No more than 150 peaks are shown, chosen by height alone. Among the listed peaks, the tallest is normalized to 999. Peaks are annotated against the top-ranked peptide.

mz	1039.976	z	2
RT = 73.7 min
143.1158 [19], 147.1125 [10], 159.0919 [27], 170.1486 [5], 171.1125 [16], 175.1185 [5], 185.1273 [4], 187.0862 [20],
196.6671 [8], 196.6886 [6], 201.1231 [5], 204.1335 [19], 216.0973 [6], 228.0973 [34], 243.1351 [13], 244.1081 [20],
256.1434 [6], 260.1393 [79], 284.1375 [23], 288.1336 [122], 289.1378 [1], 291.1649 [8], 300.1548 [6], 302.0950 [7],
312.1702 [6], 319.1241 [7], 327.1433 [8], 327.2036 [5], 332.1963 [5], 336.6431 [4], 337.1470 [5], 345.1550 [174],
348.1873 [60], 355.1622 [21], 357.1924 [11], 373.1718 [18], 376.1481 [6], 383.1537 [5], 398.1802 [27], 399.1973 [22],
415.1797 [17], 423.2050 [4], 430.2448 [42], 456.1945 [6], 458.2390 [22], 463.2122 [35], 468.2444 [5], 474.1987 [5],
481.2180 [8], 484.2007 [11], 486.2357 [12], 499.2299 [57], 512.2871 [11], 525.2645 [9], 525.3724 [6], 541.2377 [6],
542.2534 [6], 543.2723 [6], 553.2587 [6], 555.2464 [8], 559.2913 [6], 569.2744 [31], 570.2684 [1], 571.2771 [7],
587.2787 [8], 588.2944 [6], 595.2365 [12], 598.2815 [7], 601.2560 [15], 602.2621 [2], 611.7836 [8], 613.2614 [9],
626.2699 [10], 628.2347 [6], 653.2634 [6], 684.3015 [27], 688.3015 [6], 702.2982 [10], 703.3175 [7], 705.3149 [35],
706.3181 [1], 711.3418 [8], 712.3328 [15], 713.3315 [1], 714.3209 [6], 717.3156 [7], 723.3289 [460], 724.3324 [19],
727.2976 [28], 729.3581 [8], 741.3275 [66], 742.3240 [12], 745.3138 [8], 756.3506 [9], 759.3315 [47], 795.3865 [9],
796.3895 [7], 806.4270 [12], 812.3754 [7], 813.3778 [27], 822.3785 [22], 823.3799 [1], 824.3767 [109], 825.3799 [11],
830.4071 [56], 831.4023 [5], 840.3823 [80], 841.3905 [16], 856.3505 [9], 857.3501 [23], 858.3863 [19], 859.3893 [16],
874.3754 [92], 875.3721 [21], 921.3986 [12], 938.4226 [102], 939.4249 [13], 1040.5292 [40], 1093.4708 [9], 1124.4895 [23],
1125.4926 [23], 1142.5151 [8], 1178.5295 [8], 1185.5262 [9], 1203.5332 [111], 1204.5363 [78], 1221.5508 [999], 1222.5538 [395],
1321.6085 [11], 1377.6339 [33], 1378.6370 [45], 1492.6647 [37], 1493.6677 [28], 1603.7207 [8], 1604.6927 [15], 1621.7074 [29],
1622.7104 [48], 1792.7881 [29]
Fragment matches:
y1 +K	147.1125
y2 +G	204.1335
y3 +S	291.1649
y4 +G	348.1873
y5 +D	463.2122
y6 +Y	626.2699
y7 +P	723.3289
y8 +T	824.3767
y9 +N	938.4226
y10 +W	1124.4895
y11 +P	1221.5508
y13 +GV	1377.6339
y14 +D	1492.6647
y15 +E	1621.7074
b2 +TW	288.1336
b3 +G	345.1550
b4 +I	458.2390
b5 +E	587.2787
b7 +DG	759.3315
y7-H2O	705.3149
y9-NH3	921.3986
y11-H2O	1203.5332
y15-NH3	1604.6927
b3-H2O	327.1433
b5-H2O	569.2744
b6-H2O	684.3015
b8-H2O	840.3823
a2	260.1393
a4	430.2448
int GI-CO	143.1158
int GI	171.1125
int NT	216.0973
int IE	243.1351
int WG	244.1081
int PW-CO	256.1434
int PW	284.1375
int GIE	300.1548
int EDG	302.0950
int WGI	357.1924
int PYD	376.1481
int PWN	398.1802
int GIED	415.1797
int WGIE	486.2357
int PWNT	499.2299
W immonium	159.0919
b2 isotope	289.1378
y7-H2O isotope	706.3181
y7 isotope	724.3324
y8 isotope	825.3799
b8-H2O isotope	841.3905
y9 isotope	939.4249
y10 isotope	1125.4926
y11-H2O isotope	1204.5363
y11 isotope	1222.5538
y13 isotope	1378.6370
y14 isotope	1493.6677
y15 isotope	1622.7104
ID: TWGIEDGVPWNTPYDGSGK
Match confidence: secure
Modifications: none; Calculated monoisotopic mass: 2077.9381 Da; Explained intensity: 79%; Cleavages seen: 17 of 18; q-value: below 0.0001; From protein: Acid phosphatase (SMACR_08278, A0A8S8ZQB3); Location: 351-369; Species: Sordaria macrospora; Measured neutral mass: 2077.937 Da; Residues whose order the peaks leave open: T1-W2

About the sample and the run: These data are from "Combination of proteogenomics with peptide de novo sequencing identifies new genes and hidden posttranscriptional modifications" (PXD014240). This one is from Sordaria macrospora. Experimental condition: strain: R19027 (wild type); genotype: wild type; genome: PRJNA391581; material: mycelium; time: 7 days; medium: BMM liquid medium; method: trypsin digestion, pH 8. Cleaved with trypsin.